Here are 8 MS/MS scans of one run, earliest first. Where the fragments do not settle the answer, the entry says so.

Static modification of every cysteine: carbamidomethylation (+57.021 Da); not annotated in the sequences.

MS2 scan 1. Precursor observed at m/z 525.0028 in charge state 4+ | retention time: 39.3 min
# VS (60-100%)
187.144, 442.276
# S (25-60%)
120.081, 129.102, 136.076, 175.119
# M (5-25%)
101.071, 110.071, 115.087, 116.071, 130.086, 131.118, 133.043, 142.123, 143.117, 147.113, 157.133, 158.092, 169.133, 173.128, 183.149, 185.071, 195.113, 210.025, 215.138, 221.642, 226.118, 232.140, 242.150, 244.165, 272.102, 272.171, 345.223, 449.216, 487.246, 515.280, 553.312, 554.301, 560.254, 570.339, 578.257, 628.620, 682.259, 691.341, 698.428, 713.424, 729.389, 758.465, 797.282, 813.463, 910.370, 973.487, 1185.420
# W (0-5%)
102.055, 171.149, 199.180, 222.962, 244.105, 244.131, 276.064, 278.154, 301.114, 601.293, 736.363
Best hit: TIDRDYCSLCDKQPIGR, 0.99
Annotation: 175.119 y1, 232.140 y2, 345.223 y3, 442.276 y4, 221.642 y4++, 570.339 y5, 698.428 y6, 813.463 y7, 973.487 y8, 487.246 y8++, 215.138 b2, 601.293 b5, 158.092 y1-NH3, 553.312 y5-NH3, 187.144 a2, 226.118 int QP, 244.131 int DK, 276.064 int CD, 101.071 Q immonium, 133.043 C(cam) immonium, 136.076 Y immonium

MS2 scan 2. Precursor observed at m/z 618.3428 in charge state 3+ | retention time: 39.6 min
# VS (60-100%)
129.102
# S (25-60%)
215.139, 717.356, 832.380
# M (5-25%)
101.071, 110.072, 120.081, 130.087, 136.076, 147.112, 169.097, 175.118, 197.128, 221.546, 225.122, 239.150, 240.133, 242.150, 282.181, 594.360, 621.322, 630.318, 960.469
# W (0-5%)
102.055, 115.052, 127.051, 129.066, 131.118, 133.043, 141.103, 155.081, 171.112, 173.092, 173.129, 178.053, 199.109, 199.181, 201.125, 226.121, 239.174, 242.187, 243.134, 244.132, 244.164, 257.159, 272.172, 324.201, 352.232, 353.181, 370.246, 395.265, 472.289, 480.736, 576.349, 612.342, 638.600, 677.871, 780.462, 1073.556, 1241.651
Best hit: ELQKLPALKDSPTQER, 0.99
Annotation: 175.118 y1, 630.318 y5, 717.356 y6, 832.380 y7, 960.469 y8, 480.736 y8++, 1073.556 y9, 1241.651 y11, 621.322 y11++, 677.871 y12++, 243.134 b2, 780.462 b7, 612.342 b11++, 225.122 b2-H2O, 353.181 b3-H2O, 594.360 b5-H2O, 102.055 a1, 215.139 a2, 282.181 int LPA, 370.246 int LQK, 395.265 int LPAL, 101.071 Q immonium

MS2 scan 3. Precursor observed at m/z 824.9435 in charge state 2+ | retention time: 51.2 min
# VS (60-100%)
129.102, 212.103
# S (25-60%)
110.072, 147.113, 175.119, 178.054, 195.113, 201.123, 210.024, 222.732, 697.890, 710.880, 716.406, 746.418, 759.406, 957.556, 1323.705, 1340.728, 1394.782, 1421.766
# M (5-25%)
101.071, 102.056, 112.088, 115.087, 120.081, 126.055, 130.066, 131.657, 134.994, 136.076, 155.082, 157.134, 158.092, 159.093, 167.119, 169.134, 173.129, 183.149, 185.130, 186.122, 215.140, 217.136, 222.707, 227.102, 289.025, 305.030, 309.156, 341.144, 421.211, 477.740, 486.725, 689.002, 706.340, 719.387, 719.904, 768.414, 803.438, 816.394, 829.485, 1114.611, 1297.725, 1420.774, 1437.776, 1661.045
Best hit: GGPPPERQ[+0.9840]INLSNIR, 0.90
Annotation: 175.119 y1, 716.406 y6, 829.485 y7, 1340.728 y11, 1437.776 y12, 719.387 y12++, 212.103 b3, 309.156 b4, 158.092 y1-NH3, 1323.705 y11-NH3, 710.880 y12-NH3++, 759.406 y13-NH3++, 421.211 int PPPE, 102.056 E immonium, 112.088 R-NH3 immonium

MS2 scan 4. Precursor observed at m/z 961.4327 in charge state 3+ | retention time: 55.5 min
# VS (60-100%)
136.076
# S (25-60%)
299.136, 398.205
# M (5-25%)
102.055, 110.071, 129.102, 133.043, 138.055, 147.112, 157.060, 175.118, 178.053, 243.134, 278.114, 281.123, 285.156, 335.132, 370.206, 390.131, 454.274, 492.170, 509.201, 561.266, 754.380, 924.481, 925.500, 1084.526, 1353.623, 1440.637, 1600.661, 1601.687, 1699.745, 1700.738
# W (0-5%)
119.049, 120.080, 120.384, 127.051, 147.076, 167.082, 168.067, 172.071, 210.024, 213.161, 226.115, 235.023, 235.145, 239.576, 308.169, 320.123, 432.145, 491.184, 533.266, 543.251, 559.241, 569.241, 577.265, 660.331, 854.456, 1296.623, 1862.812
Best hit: SSYNGLPSNVYVCSGPDCGLGNEHAVK isolated at M+1, 0.60; else SSYNGLPSN[+0.9840]VYVCSGPDCGLGNEHAVK, 0.25; else none of these, 0.15
A deamidated peptide is hard to tell from a heavier isotope of the unmodified one.
Annotation, taking the likeliest candidate: 147.112 y1, 454.274 y4, 754.380 y7, 924.481 y9, 1084.526 y10, 1296.623 y12, 1353.623 y13, 1440.637 y14, 1600.661 y15, 1699.745 y16, 1862.812 y17, 509.201 b5, 129.102 y1-H2O, 157.060 b2-H2O, 320.123 b3-H2O, 491.184 b5-H2O, 492.170 b5-NH3, 147.076 a2, 172.071 int NG, 278.114 int YN, 281.123 int PSN-H2O, 285.156 int NGL, 299.136 int PSN, 308.169 int HAV, 335.132 int YNG, 561.266 int PSNVY, 660.331 int PSNVYV, 102.055 E immonium, 110.071 H immonium, 133.043 C(cam) immonium, 136.076 Y immonium, 1700.738 y16 M+1

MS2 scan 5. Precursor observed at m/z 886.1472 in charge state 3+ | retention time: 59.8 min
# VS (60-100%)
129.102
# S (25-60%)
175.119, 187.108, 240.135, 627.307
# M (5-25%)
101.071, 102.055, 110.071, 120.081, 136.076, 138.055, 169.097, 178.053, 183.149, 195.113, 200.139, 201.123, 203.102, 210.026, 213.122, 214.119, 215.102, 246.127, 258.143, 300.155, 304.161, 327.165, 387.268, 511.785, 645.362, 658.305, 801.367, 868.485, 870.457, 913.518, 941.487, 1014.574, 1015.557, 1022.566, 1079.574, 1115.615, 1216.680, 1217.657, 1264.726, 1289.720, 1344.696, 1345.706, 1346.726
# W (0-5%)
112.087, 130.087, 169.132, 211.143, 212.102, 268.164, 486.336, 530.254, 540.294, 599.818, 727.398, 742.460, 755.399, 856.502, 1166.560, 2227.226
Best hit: DVEKGELVAKEIQ[+0.9840]TTTGNQQVLVR, 0.75; else DVEKGELVAKEIQTTTGNQQVLVR isolated at M+1, 0.25
A deamidated peptide is hard to tell from a heavier isotope of the unmodified one.
Annotation, taking the likeliest candidate: 175.119 y1, 387.268 y3, 486.336 y4, 742.460 y6, 856.502 y7, 913.518 y8, 1014.574 y9, 1115.615 y10, 1216.680 y11, 1345.706 y12, 215.102 b2, 658.305 b6, 870.457 b8, 941.487 b9, 599.818 b11++, 187.108 a2, 300.155 int GEL, 101.071 Q immonium, 102.055 E immonium, 112.087 R-NH3 immonium

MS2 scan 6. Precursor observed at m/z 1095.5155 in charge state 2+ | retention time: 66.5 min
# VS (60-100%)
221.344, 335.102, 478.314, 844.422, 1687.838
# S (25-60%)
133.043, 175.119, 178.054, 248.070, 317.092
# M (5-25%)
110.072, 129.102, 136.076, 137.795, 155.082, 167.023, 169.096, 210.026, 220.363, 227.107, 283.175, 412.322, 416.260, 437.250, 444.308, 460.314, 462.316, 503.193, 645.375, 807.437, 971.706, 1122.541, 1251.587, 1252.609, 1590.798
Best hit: CSSPAPGPGKEWEEYVQIR, 0.99
Annotation: 175.119 y1, 416.260 y3, 807.437 y6, 1122.541 y8, 1251.587 y9, 1590.798 y13, 1687.838 y14, 844.422 y14++, 248.070 b2, 335.102 b3, 503.193 b5, 317.092 b3-H2O, 133.043 a1, 155.082 int PG, 169.096 int PA, 283.175 int PGK, 437.250 int PGPGK, 136.076 Y immonium

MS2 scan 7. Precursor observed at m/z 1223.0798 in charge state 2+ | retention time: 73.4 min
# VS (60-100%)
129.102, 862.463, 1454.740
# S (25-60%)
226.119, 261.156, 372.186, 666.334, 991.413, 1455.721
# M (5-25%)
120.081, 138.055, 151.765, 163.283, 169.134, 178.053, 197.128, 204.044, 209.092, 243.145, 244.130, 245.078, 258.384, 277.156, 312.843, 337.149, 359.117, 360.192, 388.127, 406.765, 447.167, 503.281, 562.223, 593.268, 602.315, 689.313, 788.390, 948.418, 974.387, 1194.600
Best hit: [+43.0058]-CTTDENKVPYFNAPVYLENK, 0.90
Annotation: 261.156 y2, 503.281 y4, 666.334 y5, 862.463 y7, 1194.600 y10, 1454.740 y12, 204.044 b1, 991.413 b8, 129.102 y1-H2O, 243.145 y2-H2O, 244.130 y2-NH3, 372.186 y3-H2O, 388.127 b3-H2O, 974.387 b8-NH3, 169.134 int VP-CO, 197.128 int VP, 245.078 int DE, 277.156 int YL, 359.117 int DEN, 360.192 int VPY, 593.268 int PYFNA, 602.315 int PVYLE, 120.081 F immonium

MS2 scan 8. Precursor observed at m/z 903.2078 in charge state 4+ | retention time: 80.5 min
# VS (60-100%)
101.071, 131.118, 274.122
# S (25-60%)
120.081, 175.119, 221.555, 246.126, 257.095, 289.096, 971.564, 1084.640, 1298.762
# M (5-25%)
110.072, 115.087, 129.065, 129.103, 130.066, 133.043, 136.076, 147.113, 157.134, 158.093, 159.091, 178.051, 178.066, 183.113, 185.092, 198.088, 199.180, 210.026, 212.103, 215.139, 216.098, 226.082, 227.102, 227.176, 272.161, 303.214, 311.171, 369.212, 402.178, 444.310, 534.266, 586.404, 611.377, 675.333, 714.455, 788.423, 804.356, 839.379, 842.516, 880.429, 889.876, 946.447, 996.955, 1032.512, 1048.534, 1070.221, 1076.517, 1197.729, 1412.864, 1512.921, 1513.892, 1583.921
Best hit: LCQPEGIHICDGTEAENTATLTLLEQQGLIRK isolated at M+1, 0.90
Annotation: 147.113 y1, 303.214 y2, 586.404 y5, 714.455 y6, 842.516 y7, 971.564 y8, 1084.640 y9, 1197.729 y10, 1298.762 y11, 1512.921 y13, 1583.921 y14, 274.122 b2, 402.178 b3, 1048.534 b9, 129.103 y1-H2O, 246.126 a2, 534.266 int PEGIH, 101.071 Q immonium, 110.072 H immonium, 133.043 C(cam) immonium

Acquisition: organism=Homo sapiens. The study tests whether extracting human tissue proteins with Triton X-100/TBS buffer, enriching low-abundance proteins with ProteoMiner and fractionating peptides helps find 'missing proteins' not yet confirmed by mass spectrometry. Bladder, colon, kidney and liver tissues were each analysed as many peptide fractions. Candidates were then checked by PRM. Sample details: material: colon tissue; method: LC-MS/MS, Q Exactive HF. Digestion enzyme: trypsin. Fragmentation mode: HCD.